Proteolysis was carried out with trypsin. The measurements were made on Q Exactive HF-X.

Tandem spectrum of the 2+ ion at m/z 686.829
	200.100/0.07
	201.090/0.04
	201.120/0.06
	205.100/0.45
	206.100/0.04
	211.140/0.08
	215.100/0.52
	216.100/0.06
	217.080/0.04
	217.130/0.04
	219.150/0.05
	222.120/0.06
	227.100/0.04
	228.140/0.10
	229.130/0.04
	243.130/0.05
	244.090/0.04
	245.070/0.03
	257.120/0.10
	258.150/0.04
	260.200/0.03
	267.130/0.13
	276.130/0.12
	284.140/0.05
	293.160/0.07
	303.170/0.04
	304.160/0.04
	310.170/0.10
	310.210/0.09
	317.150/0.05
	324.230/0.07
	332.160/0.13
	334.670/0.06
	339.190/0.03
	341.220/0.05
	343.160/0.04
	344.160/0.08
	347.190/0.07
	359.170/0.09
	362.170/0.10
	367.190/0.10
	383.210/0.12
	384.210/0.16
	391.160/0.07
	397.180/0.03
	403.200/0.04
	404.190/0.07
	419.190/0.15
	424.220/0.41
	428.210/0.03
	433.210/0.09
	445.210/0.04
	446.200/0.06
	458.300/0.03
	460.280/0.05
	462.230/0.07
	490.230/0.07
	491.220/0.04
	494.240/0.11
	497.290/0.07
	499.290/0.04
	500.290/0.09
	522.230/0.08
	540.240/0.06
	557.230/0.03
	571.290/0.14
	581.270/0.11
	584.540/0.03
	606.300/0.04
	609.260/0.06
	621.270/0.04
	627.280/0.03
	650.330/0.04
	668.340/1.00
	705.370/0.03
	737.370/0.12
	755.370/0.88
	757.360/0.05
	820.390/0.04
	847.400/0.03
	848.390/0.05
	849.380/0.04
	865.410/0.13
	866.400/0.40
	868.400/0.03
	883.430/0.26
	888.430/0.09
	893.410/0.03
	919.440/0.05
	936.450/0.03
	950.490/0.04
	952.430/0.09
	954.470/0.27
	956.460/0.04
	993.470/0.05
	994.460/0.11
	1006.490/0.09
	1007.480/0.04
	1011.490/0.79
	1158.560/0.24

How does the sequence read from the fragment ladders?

Precursor m/z 686.829, charge 2+, neutral mass 1371.643 Da.

y series, read from the C-terminus, beginning at water plus a proton (19.018):
y2 310.170: +291.152 = a gap, perhaps K + Y
y(n) 424.220: +114.050 = tentatively N, or G + G
y(n) 571.290: +147.070 = F
y(n) 668.340: +97.050 = P
y(n) 755.370: +87.030 = S
y(n) 883.430: +128.060 = Q
y(n) 954.470: +71.040 = A
y(n) 1011.490: +57.020 = G
y(n) 1158.560: +147.070 = F
End of the y ladder to MH+: 214.09 = a gap, perhaps D + V

Series: b; read from: N-terminus; start: a proton (1.007):
b2 215.100: +214.093 = a gap, perhaps D + V
b3 362.170: +147.070 = F
b4 419.190: +57.020 = G
b5 490.230: +71.040 = A

Partial sequence: <gap 214.093>FGAQSPF<gap 114.050><gap 291.152>.

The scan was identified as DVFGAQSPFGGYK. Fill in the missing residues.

214.093: DV, 214.095 by calculation
114.050: GG, 114.043 by calculation
291.152: YK, 291.158 by calculation
Calculated mass 1371.646 Da; observed 1371.643 Da.

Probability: 0.99
Assigned peaks:
- 310.170: y2
- 424.220: y4
- 571.290: y5
- 668.340: y6
- 334.670: y6^2
- 755.370: y7
- 883.430: y8
- 954.470: y9
- 1011.490: y10
- 1158.560: y11
- 215.100: b2
- 362.170: b3
- 419.190: b4
- 490.230: b5
- 737.370: y7-H2O
- 865.410: y8-H2O
- 866.400: y8-NH3
- 433.210: y8-H2O^2
- 936.450: y9-H2O
- 993.470: y10-H2O
- 994.460: y10-NH3
- 344.160: b3-H2O
- 216.100: int(QS)
- 332.160: int(SPF)
- 359.170: int(PFGG)
- 404.190: int(FGAQ)